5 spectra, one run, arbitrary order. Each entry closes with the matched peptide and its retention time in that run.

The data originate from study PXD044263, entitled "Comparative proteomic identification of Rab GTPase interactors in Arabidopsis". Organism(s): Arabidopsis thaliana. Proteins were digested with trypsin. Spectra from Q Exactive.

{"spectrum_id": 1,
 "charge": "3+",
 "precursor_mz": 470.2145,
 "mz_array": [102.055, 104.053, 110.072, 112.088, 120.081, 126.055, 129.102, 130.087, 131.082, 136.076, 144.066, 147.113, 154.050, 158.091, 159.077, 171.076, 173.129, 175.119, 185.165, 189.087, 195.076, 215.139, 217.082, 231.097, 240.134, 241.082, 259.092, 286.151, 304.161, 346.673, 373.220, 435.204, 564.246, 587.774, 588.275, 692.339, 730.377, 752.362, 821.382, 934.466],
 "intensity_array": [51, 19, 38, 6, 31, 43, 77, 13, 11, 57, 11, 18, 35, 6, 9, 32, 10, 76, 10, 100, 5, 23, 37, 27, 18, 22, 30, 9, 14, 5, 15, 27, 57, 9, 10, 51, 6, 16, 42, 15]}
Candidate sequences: {"SEEELEKEMER": 0.99}
Annotation: a2 (189.087) | y1 (175.119) | y4 (564.246) | imm. E (102.055) | y5 (692.339) | y6 (821.382) | b2 (217.082) | internal EE (259.092) | internal EE-CO (231.097) | y3 (435.204) | internal EE-H2O (241.082) | imm. M (104.053) | y7 (934.466) | y2 (304.161) | y9-H2O++ M+1 (588.275) | y2-H2O (286.151) | y9-H2O++ (587.774) | imm. R-NH3 (112.088) | y1-NH3 (158.091) | y5++ (346.673)
Recorded at 40.3 min

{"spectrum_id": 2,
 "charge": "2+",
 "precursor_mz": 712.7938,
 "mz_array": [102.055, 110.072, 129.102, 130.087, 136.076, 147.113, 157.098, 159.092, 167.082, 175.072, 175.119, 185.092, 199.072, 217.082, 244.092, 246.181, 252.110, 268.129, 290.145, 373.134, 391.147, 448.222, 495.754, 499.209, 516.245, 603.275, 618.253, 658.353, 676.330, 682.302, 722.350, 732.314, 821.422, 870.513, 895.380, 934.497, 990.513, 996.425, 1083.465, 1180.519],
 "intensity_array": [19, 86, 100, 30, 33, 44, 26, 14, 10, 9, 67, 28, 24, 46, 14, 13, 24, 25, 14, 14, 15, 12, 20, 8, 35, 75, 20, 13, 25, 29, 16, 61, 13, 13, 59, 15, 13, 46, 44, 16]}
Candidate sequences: {"EDPSTYESPEDR": 0.99}
Annotation: y5 (603.275) | y1 (175.119) | y6 (732.314) | y7 (895.380) | a2 (217.082) | y8 (996.425) | y9 (1083.465) | y4 (516.245) | imm. Y (136.076) | internal PS (185.092) | internal PS-CO (157.098) | a1 (102.055) | y10 (1180.519) | y2 (290.145) | internal PS-H2O (167.082) | y4-NH3 (499.209)
Recorded at 34.3 min

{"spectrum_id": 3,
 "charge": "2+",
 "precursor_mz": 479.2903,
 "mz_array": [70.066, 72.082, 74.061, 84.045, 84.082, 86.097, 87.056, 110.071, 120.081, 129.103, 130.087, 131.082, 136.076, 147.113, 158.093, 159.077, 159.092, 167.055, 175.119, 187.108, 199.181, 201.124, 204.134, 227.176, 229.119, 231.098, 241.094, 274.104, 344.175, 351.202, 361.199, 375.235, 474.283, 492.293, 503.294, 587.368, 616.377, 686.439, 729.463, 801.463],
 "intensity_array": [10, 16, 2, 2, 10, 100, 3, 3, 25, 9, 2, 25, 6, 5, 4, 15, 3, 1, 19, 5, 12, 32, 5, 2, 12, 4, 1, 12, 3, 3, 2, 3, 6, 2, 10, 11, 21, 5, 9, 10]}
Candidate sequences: {"DLILQSLR": 0.99}
Annotation: imm. L/I (86.097) | a2 (201.124) | y5 (616.377) | y1 (175.119) | b2 (229.119) | internal LI-CO (199.181) | y4 (503.294) | y6 (729.463) | y1-NH3 (158.093) | y3 (375.235) | internal LI (227.176) | imm. Q-NH3 (84.045)
Likely also present: SADVLLWR/2 at m/z 480.27, with b2 (159.077) | b3 (274.104) | y2 (361.199) | y3 (474.283) | y4 (587.368) | y5 (686.439) | y6 (801.463)
Recorded at 63.1 min

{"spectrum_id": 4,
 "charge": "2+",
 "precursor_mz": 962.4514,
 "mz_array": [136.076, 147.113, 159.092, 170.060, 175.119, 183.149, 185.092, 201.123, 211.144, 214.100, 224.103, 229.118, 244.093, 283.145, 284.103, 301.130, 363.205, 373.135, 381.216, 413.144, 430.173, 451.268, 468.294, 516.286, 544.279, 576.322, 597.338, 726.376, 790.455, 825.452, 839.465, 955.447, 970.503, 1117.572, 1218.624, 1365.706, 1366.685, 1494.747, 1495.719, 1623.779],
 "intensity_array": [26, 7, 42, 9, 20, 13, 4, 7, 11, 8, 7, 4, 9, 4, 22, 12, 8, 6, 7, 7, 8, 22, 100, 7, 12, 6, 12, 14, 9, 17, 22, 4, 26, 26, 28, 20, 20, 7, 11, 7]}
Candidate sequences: {"WNEEFTFMLEEPPVR": 0.99}
Annotation: y4 (468.294) | imm. W (159.092) | y10 (1218.624) | y8 (970.503) | y9 (1117.572) | b2-NH3 (284.103) | y4-NH3 (451.268) | y7 (839.465) | y1 (175.119) | y11 (1365.706) | y6 (726.376) | b2 (301.130) | y5 (597.338) | internal NE (244.093) | b3 (430.173) | y12 (1494.747) | y13 (1623.779) | b3-NH3 (413.144) | internal NEE (373.135)
Recorded at 91.9 min

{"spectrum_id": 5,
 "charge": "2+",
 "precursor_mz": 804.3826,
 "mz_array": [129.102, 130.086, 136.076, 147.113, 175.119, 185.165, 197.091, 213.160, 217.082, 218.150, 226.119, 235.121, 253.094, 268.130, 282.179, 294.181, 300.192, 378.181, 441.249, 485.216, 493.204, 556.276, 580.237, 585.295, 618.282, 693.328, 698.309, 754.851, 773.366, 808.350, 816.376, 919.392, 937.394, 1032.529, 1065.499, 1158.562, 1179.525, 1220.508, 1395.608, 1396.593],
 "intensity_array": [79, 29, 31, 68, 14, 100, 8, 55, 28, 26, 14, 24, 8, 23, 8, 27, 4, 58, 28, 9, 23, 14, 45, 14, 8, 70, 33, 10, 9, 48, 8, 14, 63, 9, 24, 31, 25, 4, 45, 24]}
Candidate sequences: {"VLSENKEDLSDC(+57.02)AK": 0.99}
Annotation: a2 (185.165) | y1-H2O (129.102) | y6 (693.328) | y1 (147.113) | y8 (937.394) | y3 (378.181) | b2 (213.160) | y7 (808.350) | y12 (1395.608) | y5 (580.237) | y12++ (698.309) | y1-NH3 (130.086) | internal SE (217.082) | y2 (218.150) | y10 (1179.525) | y9 (1065.499) | y4 (493.204) | y8-H2O (919.392) | y13++ (754.851) | b3-H2O (282.179) | b3 (300.192)
Recorded at 32.7 min